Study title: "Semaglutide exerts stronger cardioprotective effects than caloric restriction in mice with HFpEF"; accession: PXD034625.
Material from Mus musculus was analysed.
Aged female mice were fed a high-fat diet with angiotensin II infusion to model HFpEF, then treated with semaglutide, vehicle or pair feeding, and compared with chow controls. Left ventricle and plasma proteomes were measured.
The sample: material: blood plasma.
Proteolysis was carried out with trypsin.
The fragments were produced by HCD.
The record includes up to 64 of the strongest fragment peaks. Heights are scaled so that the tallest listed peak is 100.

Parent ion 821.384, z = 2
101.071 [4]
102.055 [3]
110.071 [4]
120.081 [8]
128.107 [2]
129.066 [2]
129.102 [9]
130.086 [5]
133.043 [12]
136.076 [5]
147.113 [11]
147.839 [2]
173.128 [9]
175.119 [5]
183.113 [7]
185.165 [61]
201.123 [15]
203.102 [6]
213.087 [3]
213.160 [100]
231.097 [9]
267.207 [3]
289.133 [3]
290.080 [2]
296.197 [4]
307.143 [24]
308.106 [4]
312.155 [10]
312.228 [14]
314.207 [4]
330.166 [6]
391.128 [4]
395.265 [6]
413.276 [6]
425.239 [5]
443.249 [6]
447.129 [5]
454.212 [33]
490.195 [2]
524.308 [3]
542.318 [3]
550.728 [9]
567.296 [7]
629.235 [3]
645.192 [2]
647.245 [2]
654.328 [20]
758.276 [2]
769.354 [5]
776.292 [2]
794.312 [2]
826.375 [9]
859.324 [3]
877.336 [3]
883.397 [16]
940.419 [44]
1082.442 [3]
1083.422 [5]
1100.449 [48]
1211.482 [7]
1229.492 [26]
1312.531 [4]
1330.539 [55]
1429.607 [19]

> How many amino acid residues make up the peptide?
Peptide length = 15 residues.

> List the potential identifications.
VLVTEC(cam)GGGDSIFC(cam)K - secure

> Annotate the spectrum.
102.055 E immonium
120.081 F immonium
129.102 y1-H2O
130.086 y1-NH3
133.043 C(cam) immonium
147.113 y1
173.128 int(VT-CO)
183.113 int(VT-H2O)
185.165 a2
201.123 int(VT)
203.102 int(TE-CO)
213.087 int(TE-H2O)
213.160 b2
231.097 int(TE)
289.133 y2-H2O
290.080 int(EC(cam))
296.197 int(LVT-H2O)
307.143 y2
308.106 int(FC(cam))
312.155 int(VTE-H2O)
312.228 b3
314.207 int(LVT)
330.166 int(VTE)
391.128 int(TEC(cam))
395.265 b4-H2O
413.276 b4
443.249 int(LVTE)
454.212 y3
490.195 int(VTEC(cam))
524.308 b5-H2O
542.318 b5
550.728 y10²⁺
567.296 y4
654.328 y5
769.354 y6
826.375 y7
883.397 y8
940.419 y9
1082.442 y10-H2O
1083.422 y10-NH3
1100.449 y10
1211.482 y11-H2O
1229.492 y11
1312.531 y12-H2O
1330.539 y12
1429.607 y13

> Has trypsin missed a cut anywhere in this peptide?
None present.